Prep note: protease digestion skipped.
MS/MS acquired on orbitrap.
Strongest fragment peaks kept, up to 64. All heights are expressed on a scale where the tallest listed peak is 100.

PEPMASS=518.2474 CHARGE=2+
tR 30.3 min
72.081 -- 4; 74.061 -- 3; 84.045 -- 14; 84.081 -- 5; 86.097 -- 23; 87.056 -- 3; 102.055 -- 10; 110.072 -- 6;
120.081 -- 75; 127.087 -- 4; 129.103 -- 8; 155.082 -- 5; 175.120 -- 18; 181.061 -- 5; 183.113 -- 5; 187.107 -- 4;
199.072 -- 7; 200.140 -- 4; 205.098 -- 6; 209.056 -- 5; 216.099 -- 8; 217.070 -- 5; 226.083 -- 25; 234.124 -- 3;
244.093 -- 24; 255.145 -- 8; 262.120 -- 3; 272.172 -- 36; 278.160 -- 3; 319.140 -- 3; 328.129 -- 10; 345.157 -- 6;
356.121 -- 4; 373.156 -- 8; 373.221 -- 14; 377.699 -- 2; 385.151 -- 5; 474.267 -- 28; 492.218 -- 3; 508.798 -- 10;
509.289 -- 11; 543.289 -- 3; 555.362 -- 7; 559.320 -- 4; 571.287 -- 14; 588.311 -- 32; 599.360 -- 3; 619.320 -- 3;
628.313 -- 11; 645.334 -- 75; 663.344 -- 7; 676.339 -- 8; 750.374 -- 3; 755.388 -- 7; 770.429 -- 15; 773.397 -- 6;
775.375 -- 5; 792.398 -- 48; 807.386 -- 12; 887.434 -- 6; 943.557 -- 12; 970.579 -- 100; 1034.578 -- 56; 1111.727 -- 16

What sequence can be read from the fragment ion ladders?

The neutral mass is 1034.480 Da for the 2+ precursor at m/z 518.2474.

The y ladder begins at 19.018 (water plus a proton) and is read from the C-terminus:
y1 175.120: +156.102 = R
y2 272.172: +97.052 = P
y3 373.221: +101.049 = T
y4 474.267: +101.046 = T
y5 588.311: +114.044 = N
y6 645.334: +57.023 = G
y7 792.398: +147.064 = F
How far from the last y ion to MH+? 243.09 = possibly D + Q, or E + N, or G + W

So far the sequence reads {243.09}FGNTTPR, with masses in place of the unread parts.

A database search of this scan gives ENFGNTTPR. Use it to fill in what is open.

243.09: EN, 243.086 by calculation
Calculated mass 1034.478 Da; observed 1034.480 Da.

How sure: 99%
Fragment ions: 175.12 -> y1, 272.17 -> y2, 373.22 -> y3, 474.27 -> y4, 588.31 -> y5, 645.33 -> y6, 792.40 -> y7, 244.09 -> b2, 255.15 -> y2-NH3, 571.29 -> y5-NH3, 775.38 -> y7-NH3, 226.08 -> b2-H2O, 102.06 -> a1, 216.10 -> a2, 205.10 -> internal FG, 234.12 -> internal NF-CO, 262.12 -> internal NF, 319.14 -> internal NFG, 74.06 -> immonium T, 84.05 -> immonium E-H2O, 87.06 -> immonium N, 120.08 -> immonium F